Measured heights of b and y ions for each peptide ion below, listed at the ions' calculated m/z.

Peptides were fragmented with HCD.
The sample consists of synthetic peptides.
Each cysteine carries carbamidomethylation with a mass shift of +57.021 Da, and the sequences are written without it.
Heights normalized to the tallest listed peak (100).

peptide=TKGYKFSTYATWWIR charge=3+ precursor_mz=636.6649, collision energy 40
175.119 100 y1
230.150 21 b2
287.171 6 b3
288.203 24 y2
450.235 7 b4
474.282 67 y3
498.259 2 y7++
578.330 5 b5
660.362 54 y4
725.398 2 b6
761.409 55 y5
812.430 3 b7
832.446 58 y6
913.478 3 b8
995.510 19 y7
1096.557 9 y8
1147.578 4 b10
1183.589 19 y9
1330.658 15 y10

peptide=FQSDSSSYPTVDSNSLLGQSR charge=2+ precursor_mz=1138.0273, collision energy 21
175.119 6 y1
262.151 12 y2
276.134 10 b2
363.166 4 b3
390.210 4 y3
447.231 31 y4
478.193 7 b4
560.315 14 y5
565.225 4 b5
652.257 5 b6
673.399 4 y6
687.355 1 y13++
739.289 7 b7
760.431 6 y7
768.886 2 y14++
899.434 2 y17++
902.353 45 b8
961.506 12 y9
999.405 1 b9
1000.464 13 y19++
1064.493 1 y20++
1076.533 36 y10
1100.453 2 b10
1175.601 6 y11
1199.521 10 b11
1276.649 3 y12
1314.548 4 b12
1373.702 100 y13
1401.580 1 b13
1515.623 1 b14
1536.765 11 y14
1602.655 1 b15
1623.797 7 y15
1710.829 3 y16
1715.740 1 b16
1828.824 4 b17
1912.888 1 y18
1999.920 2 y19

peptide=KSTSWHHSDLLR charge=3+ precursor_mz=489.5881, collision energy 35
175.119 93 y1
288.203 20 y2
370.706 58 y6++
401.287 50 y3
439.236 54 y7++
516.314 16 y4
532.275 21 y8++
575.791 14 y9++
603.346 89 y5
626.315 31 y10++
669.831 75 y11++
727.352 13 b6
740.405 100 y6
877.464 32 y7

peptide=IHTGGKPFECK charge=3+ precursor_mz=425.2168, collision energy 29
147.113 27 y1
251.150 43 b2
307.143 39 y2
340.657 84 y5++
409.219 12 b4
461.726 23 y8++
512.250 100 y9++
580.779 31 y10++
583.254 26 y4
680.307 74 y5

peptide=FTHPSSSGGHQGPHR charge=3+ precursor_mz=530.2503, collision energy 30
175.119 10 y1
249.123 3 b2
297.659 1 y5++
366.188 3 y6++
386.182 19 b3
394.699 1 y7++
409.231 4 y3
423.210 1 y8++
466.252 18 y4
466.726 2 y9++
498.220 4 b10++
510.242 7 y10++
553.758 13 y11++
562.249 4 b11++
590.760 2 b12++
594.311 14 y5
602.284 100 y12++
670.814 8 y13++
707.816 1 b14++
721.338 1 y14++
731.370 3 y6
845.413 2 y8
858.374 3 b9
995.433 1 b10
1019.477 2 y10
1106.509 2 y11
1203.561 1 y12

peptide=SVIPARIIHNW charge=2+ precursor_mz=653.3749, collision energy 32
187.108 47 b2
205.097 15 y1
300.192 7 b3
319.140 17 y2
369.237 1 b7++
456.199 11 y3
494.309 11 b9++
503.783 31 y8++
551.330 9 b10++
560.325 19 y9++
569.283 2 y4
624.383 4 b6
737.467 7 b7
838.468 1 y6
850.551 28 b8
909.505 4 y7
987.610 22 b9
1006.558 100 y8
1119.642 14 y9

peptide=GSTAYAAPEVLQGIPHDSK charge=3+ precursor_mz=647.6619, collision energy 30
145.061 3 b2
147.113 5 y1
234.145 16 y2
246.108 5 b3
317.146 13 b4
349.172 8 y3
441.227 4 y8++
480.209 3 b5
486.231 5 y4
497.769 3 y9++
547.304 3 y10++
551.246 2 b6
583.283 100 y5
622.283 2 b7
660.351 87 y12++
695.870 32 y13++
696.367 29 y6
731.388 19 y14++
753.389 32 y7
812.920 21 y15++
848.439 6 y16++
854.420 2 b17++
881.448 15 y8
994.532 16 y9
1093.600 5 y10
1222.643 2 y11
1319.695 10 y12
1390.733 2 y13

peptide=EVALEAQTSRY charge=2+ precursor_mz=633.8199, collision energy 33
182.081 2 y1
229.118 35 b2
300.155 34 b3
327.664 1 y5++
338.182 5 y2
413.239 4 b4
425.214 13 y3
427.704 1 y7++
484.246 2 y8++
519.764 1 y9++
526.262 30 y4
542.282 2 b5
543.283 1 b10++
613.319 1 b6
654.321 35 y5
725.358 95 y6
741.378 1 b7
854.400 100 y7
967.484 40 y8
1038.521 63 y9
1085.559 1 b10
1137.590 1 y10

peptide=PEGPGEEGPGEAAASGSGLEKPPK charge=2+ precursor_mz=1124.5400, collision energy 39
147.113 7 y1
227.103 6 b2
244.166 55 y2
284.124 30 b3
341.218 100 y3
381.177 3 b4
438.198 5 b5
469.313 7 y4
567.241 7 b6
696.284 6 b7
753.305 5 b8
1036.422 2 b11
1107.459 2 b12
1141.621 2 y12
1212.658 3 y13
1552.797 3 y17

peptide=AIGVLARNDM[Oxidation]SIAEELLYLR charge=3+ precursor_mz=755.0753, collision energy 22
175.119 10 y1
185.128 26 b2
242.150 16 b3
288.203 10 y2
341.218 13 b4
451.266 43 y3
454.302 12 b5
529.277 11 b10++
564.350 27 y4
572.793 34 b11++
629.335 18 b12++
664.853 19 b13++
677.434 28 y5
729.375 17 b14++
793.896 49 b15++
806.477 18 y6
850.438 22 b16++
905.462 17 y15++
935.520 37 y7
962.004 51 y16++
1006.557 84 y8
1011.538 35 y17++
1040.049 100 y18++

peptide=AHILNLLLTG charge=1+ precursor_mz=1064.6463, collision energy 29
209.103 30 b2
322.187 57 b3
435.271 23 b4
549.314 41 b5
662.398 100 b6
775.482 85 b7
888.567 48 b8
989.614 18 b9